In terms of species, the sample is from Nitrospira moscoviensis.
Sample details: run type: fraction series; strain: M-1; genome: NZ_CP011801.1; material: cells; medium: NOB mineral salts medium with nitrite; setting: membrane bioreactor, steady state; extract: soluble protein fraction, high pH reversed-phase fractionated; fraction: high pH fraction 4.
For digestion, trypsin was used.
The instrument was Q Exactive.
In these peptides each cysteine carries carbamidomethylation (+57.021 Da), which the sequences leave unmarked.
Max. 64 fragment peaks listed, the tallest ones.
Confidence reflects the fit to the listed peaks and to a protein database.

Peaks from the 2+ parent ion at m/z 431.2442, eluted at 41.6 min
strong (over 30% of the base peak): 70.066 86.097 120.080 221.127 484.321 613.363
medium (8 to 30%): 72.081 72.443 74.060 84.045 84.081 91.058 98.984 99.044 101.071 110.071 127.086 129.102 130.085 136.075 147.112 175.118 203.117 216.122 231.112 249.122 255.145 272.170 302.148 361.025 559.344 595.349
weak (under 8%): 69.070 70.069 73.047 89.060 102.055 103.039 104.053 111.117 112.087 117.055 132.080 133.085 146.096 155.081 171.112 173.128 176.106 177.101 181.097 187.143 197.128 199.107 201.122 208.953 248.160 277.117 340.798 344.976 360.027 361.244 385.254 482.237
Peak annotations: 175.118 y1 +R, 272.170 y2 +P, 385.254 y3 +I, 484.321 y4 +V, 613.363 y5 +E, 249.122 b2 +TF, 255.145 y2-17, 595.349 y5-18, 231.112 b2-18, 74.060 a1, 221.127 a2, 277.117 int FE, 70.066 P immonium, 72.081 V immonium, 84.045 E-18 immonium, 86.097 L/I immonium, 102.055 E immonium, 112.087 R-17 immonium, 120.080 F immonium
Peptide call: TFEVIPR (confidence 0.99)
Theoretical neutral mass: 860.4756 Da
Bond coverage: 5 of 6
Protein's organism: Nitrospira moscoviensis